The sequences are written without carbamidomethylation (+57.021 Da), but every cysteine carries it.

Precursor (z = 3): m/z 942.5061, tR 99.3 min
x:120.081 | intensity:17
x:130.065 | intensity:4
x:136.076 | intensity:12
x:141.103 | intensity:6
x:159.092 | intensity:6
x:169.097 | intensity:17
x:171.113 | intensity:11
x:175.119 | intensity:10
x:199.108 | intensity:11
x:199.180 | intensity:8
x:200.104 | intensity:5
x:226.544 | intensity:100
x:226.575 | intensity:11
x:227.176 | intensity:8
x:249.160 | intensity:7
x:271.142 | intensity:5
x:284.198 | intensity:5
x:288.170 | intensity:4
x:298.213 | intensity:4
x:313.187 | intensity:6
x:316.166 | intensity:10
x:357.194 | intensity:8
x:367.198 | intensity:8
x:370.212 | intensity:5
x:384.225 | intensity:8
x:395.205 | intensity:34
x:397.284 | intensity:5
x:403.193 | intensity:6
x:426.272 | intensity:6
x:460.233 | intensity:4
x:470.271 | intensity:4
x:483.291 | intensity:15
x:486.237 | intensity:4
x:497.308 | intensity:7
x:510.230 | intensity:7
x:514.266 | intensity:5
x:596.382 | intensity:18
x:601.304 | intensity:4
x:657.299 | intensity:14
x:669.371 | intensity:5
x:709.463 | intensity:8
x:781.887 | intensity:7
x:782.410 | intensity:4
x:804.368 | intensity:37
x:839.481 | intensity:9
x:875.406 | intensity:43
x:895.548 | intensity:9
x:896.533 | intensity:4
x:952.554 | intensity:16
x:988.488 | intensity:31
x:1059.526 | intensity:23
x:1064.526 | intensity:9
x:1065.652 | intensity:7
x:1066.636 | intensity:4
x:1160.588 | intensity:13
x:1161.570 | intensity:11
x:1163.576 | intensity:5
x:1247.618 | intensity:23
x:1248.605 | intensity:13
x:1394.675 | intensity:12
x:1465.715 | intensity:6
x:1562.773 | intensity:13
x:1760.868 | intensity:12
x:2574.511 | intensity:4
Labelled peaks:
imm F 120.081
imm Y 136.076
int. PA-CO 141.103
imm W 159.092
int. PA 169.097
int. AV 171.113
y1+ 175.119
int. PT 199.108
a2+ 199.180
int. AQ 200.104
b2+ 227.176
int. AQA 271.142
int. AVL 284.198
b3+ 298.213
int. IAQ 313.187
int. PAF 316.166
int. LWG 357.194
int. PTPA 367.198
int. AQAV 370.212
int. IAQA 384.225
y3+ 395.205
b4+ 426.272
y8-NH3++ 486.237
b5+ 497.308
y4+ 510.230
int. PTPAF 514.266
b6+ 596.382
y5+ 657.299
b7+ 709.463
y14++ 781.887
y6+ 804.368
y7+ 875.406
b8+ 895.548
b9+ 952.554
y8+ 988.488
y9+ 1059.526
b10+ 1065.652
y10+ 1160.588
y11+ 1247.618
y12+ 1394.675
y13+ 1465.715
y14+ 1562.773
y16+ 1760.868
Plausible peptides: {"IIAQAVLWGIPTPAFSTALAFFDGYR": "99%"}
Modifications: none | Molecular formula: C137H201N31O34 | Calculated mass: 2824.4952 Da | Share of listed intensity explained: 69% | Backbone bonds with an ion: 22 of 25 | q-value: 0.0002 | Precursor neutral mass: 2824.496 Da

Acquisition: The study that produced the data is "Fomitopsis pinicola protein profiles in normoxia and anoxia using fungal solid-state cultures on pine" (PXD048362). The biological material was derived from Fomitopsis pinicola. Proteolytic enzyme: trypsin. Acquired on Orbitrap Exploris 480.